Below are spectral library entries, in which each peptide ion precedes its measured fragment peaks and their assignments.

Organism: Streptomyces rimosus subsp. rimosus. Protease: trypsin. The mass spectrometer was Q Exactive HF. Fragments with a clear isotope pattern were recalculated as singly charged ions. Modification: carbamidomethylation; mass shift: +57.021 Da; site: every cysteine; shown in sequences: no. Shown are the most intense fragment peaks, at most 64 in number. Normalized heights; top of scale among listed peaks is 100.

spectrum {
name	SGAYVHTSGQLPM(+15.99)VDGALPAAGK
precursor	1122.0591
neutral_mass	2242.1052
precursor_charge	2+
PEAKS
169.097 = 6 "int PA"
175.119 = 5
191.082 = 8
204.134 = 7 "y2"
216.098 = 4 "b3"
239.113 = 4 "int HT"
240.134 = 8 "int PAA"
245.096 = 4 "int PM(+15.99)"
275.172 = 18 "y3"
297.156 = 6 "int PAAG"
300.157 = 3
346.211 = 4 "y4"
347.204 = 12
351.168 = 5 "a4"
379.163 = 11 "b4"
423.263 = 6
425.252 = 6
443.263 = 100 "y5"
459.194 = 5 "int PM(+15.99)VD"
516.215 = 3 "int PM(+15.99)VDG"
556.346 = 12 "y6"
587.288 = 6
595.350 = 5
615.291 = 19 "b6"
624.311 = 4
629.318 = 4
682.342 = 5
684.409 = 19 "y8"
688.346 = 3 "a7"
700.346 = 12
710.380 = 4
716.339 = 14 "b7"
799.437 = 5 "y9"
803.380 = 6 "b8"
809.374 = 3
851.959 = 4
863.423 = 4
877.425 = 4
898.498 = 4 "y10"
988.454 = 24 "b10"
1005.487 = 3
1073.538 = 8 "a11"
1078.595 = 15 "y12-CH4SO"
1079.612 = 5
1081.570 = 3
1085.537 = 5
1101.535 = 54 "b11"
1104.557 = 13
1142.601 = 11 "y12"
1323.632 = 4
1463.801 = 4 "y16-CH4SO"
1495.708 = 5
1527.785 = 8 "y16"
1559.735 = 3 "b15"
1560.713 = 4
1564.827 = 3
1687.793 = 7 "b17"
1688.774 = 6
1708.920 = 3
1736.879 = 12 "b18-CH4SO"
1765.909 = 11 "y18"
1800.870 = 16 "b18"
2180.129 = 20
2225.099 = 14
}
ID confidence: 0.99

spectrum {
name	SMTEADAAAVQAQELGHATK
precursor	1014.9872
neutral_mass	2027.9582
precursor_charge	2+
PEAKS
147.113 = 5 "y1"
191.086 = 7 "a2"
218.150 = 3
219.080 = 6 "b2"
231.098 = 6 "int TE"
231.124 = 6
266.161 = 4
302.119 = 4 "b3-H2O"
319.199 = 3 "y3"
320.128 = 5 "b3"
331.235 = 8
417.165 = 5 "int TEAD"
431.162 = 6 "b4-H2O"
446.262 = 5
456.257 = 5 "y4"
502.197 = 4 "b5-H2O"
513.281 = 11 "y5"
592.359 = 5
616.370 = 5
617.224 = 5 "b6-H2O"
626.367 = 7 "y6"
642.352 = 3
688.263 = 5 "b7-H2O"
706.398 = 3
747.418 = 4
755.407 = 6 "y7"
759.298 = 6 "b8-H2O"
777.307 = 4 "b8"
843.457 = 4
848.346 = 4 "b9"
866.437 = 3 "y8-NH3"
934.480 = 3
942.504 = 5
946.505 = 5
954.501 = 15 "y9"
971.518 = 6
1059.593 = 5
1065.543 = 12 "y10-NH3"
1082.562 = 19 "y10"
1084.599 = 6
1155.635 = 6
1181.630 = 23 "y11"
1187.646 = 3
1252.669 = 30 "y12"
1283.705 = 4
1323.706 = 30 "y13"
1394.745 = 12 "y14"
1414.743 = 7
1438.749 = 11
1471.764 = 7
1491.747 = 3 "y15-H2O"
1509.765 = 14 "y15"
1537.811 = 5
1580.810 = 10 "y16"
1584.850 = 5
1682.856 = 7
1699.875 = 25
1764.941 = 11
1764.960 = 5
1812.960 = 11
1884.988 = 6
1902.002 = 13
2012.079 = 18
2030.101 = 100
}
ID confidence: 0.99

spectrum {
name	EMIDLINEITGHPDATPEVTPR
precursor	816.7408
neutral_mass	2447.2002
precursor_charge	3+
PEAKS
175.120 = 4 "y1"
183.150 = 4
185.093 = 15
201.124 = 4 "int VT"
211.144 = 4
229.119 = 14 "int ID"
233.096 = 23 "a2"
243.080 = 4 "b2-H2O"
244.094 = 5 "int NE"
261.091 = 19 "b2"
272.174 = 6 "y2"
310.151 = 4
326.172 = 6 "int PEV"
342.203 = 7 "int IDL"
356.169 = 12 "b3-H2O"
358.160 = 4
360.153 = 5
373.220 = 4 "y3"
377.216 = 4
423.237 = 5
425.184 = 4
471.191 = 22 "b4-H2O"
472.289 = 5 "y4"
489.201 = 7 "b4"
577.333 = 10
584.279 = 4 "b5-H2O"
585.288 = 5
624.312 = 5
648.370 = 9
652.301 = 8
698.383 = 19 "y6"
719.406 = 11
722.368 = 5
737.396 = 4
765.391 = 6
799.432 = 5 "y7"
834.435 = 4
835.445 = 6
870.470 = 16 "y8"
921.462 = 5
978.492 = 9
985.498 = 5 "y9"
993.505 = 4
1006.515 = 19
1065.522 = 10 "y10-NH3"
1072.571 = 4
1082.550 = 100 "y10"
1094.579 = 12
1119.598 = 11
1152.545 = 9
1219.608 = 15 "y11"
1249.605 = 40
1276.631 = 18 "y12"
1308.691 = 5
1377.676 = 31 "y13"
1465.679 = 5
1490.765 = 16 "y14"
1518.827 = 5
1619.807 = 8 "y15"
1716.826 = 6 "y16-NH3"
1733.847 = 44 "y16"
1846.932 = 34 "y17"
1960.027 = 15 "y18"
2075.043 = 33 "y19"
}
ID confidence: 0.99

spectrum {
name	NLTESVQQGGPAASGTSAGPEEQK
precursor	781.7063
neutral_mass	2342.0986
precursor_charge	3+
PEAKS
169.098 = 11 "int PA"
171.112 = 6
175.120 = 18
183.112 = 8
200.140 = 59 "a2"
212.102 = 6 "int GGP"
216.097 = 8 "int ASG"
226.118 = 7 "int GPA"
228.135 = 37 "b2"
240.134 = 8 "int PAA"
257.160 = 8 "y2-H2O"
258.146 = 13 "y2-NH3"
275.173 = 14 "y2"
283.140 = 8 "int GGPA"
300.119 = 10
306.160 = 95
311.172 = 10 "b3-H2O"
329.183 = 11 "b3"
386.203 = 7 "y3-H2O"
394.173 = 7
423.196 = 7 "y8^2+"
440.215 = 13 "b4-H2O"
444.217 = 6
479.247 = 6
509.234 = 8
522.229 = 11
545.261 = 10 "b5"
554.266 = 6
556.273 = 6
608.297 = 16
626.317 = 22 "b6-H2O"
630.311 = 35 "y5"
644.318 = 10 "b6"
655.322 = 9
656.323 = 10 "y14-H2O^2+"
687.331 = 100 "y6"
754.359 = 7
758.369 = 45 "y7"
764.361 = 6
772.883 = 18
773.370 = 22
773.857 = 17
783.396 = 10
818.380 = 10
819.389 = 12
845.402 = 51 "y8"
941.471 = 8
946.448 = 46 "y9"
985.460 = 13 "y10-H2O"
996.472 = 6 "b10-H2O"
997.464 = 8 "b10-NH3"
1003.472 = 61 "y10"
1014.479 = 20 "b10"
1053.487 = 11
1072.494 = 23 "y11-H2O"
1075.494 = 21
1090.501 = 89 "y11"
1143.530 = 18 "y12-H2O"
1161.537 = 36 "y12"
1176.541 = 36
1257.573 = 93
1329.625 = 12 "y14"
1443.659 = 9 "y16"
1681.780 = 6 "y18-H2O"
}
ID confidence: 0.99

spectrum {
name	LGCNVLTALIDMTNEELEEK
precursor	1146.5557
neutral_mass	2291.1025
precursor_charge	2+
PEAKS
214.119 = 6 "int NV"
218.060 = 7 "int GC"
258.146 = 6 "y2-H2O"
272.174 = 6
275.082 = 12 "int CN"
276.156 = 9 "y2"
327.204 = 7 "int NVL"
331.144 = 14 "b3"
332.104 = 14 "int GCN"
354.177 = 8
374.151 = 13 "int CNV"
387.189 = 9 "y3-H2O"
400.166 = 7
403.177 = 10
405.200 = 8 "y3"
428.161 = 7 "b4-NH3"
431.172 = 23 "int GCNV"
436.220 = 11
445.187 = 18 "b4"
499.235 = 38
516.262 = 26 "a5"
518.285 = 19 "y4"
527.230 = 29 "b5-NH3"
544.257 = 44 "b5"
570.269 = 6
612.318 = 18
627.292 = 7
629.341 = 9
640.313 = 15 "b6-NH3"
645.311 = 6
647.328 = 18 "y5"
657.342 = 14 "b6"
698.331 = 9
699.320 = 8
716.338 = 8
740.379 = 6 "b7-H2O"
741.369 = 7 "b7-NH3"
758.384 = 10 "b7"
776.370 = 13 "y6"
794.391 = 8
811.416 = 10 "b8-H2O"
812.405 = 16 "b8-NH3"
829.429 = 18 "b8"
890.413 = 19 "y7"
925.492 = 8 "b9-NH3"
942.509 = 13 "b9"
946.423 = 6
961.530 = 16
962.534 = 39
991.461 = 25 "y8"
1122.502 = 39 "y9"
1237.529 = 76 "y10"
1339.660 = 9
1350.615 = 76 "y11"
1409.697 = 7
1411.696 = 8
1463.699 = 70 "y12"
1509.757 = 6
1534.736 = 66 "y13"
1624.785 = 7
1635.783 = 100 "y14"
1730.861 = 10 "y15-H2O"
1748.868 = 86 "y15"
1847.938 = 7 "y16"
}
ID confidence: 0.99

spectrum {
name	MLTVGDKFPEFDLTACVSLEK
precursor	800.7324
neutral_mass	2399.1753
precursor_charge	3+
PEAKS
169.097 = 8
169.134 = 11
172.116 = 22
173.130 = 18 "int TV-CO"
175.120 = 20
185.165 = 8
197.129 = 16 "int LT-H2O"
201.124 = 20 "int TV"
203.085 = 9
215.139 = 14 "int LT"
217.138 = 72 "a2"
226.119 = 8
227.103 = 11 "int PE"
240.135 = 8
245.133 = 29 "b2"
258.109 = 8
258.146 = 10 "y2-H2O"
276.157 = 7 "y2"
284.161 = 8
328.170 = 23 "b3-H2O"
346.181 = 19 "b3"
389.149 = 13
448.223 = 19 "int GDKF"
476.274 = 26 "y4"
489.200 = 10 "int PEFD"
501.273 = 7
547.293 = 8
575.342 = 11 "y5"
630.324 = 15
645.372 = 25
648.337 = 14
652.335 = 7
670.348 = 12
730.368 = 11
735.377 = 31 "y6"
758.455 = 25
765.417 = 9
773.409 = 11
783.418 = 14
786.449 = 7
802.436 = 19
802.892 = 7
806.409 = 46 "y7"
831.450 = 9
871.546 = 17
874.453 = 13 "b8-H2O"
892.466 = 22 "b8"
901.469 = 20
907.460 = 57 "y8"
926.495 = 21
970.611 = 8
1014.562 = 9
1020.537 = 17 "y9"
1061.530 = 19
1067.662 = 100
1115.605 = 15
1117.565 = 10 "y10-H2O"
1135.566 = 13 "y10"
1136.543 = 17
1174.620 = 13
1214.727 = 9
1219.605 = 10
1282.646 = 9 "y11"
1508.733 = 65 "y13"
}
ID confidence: 0.99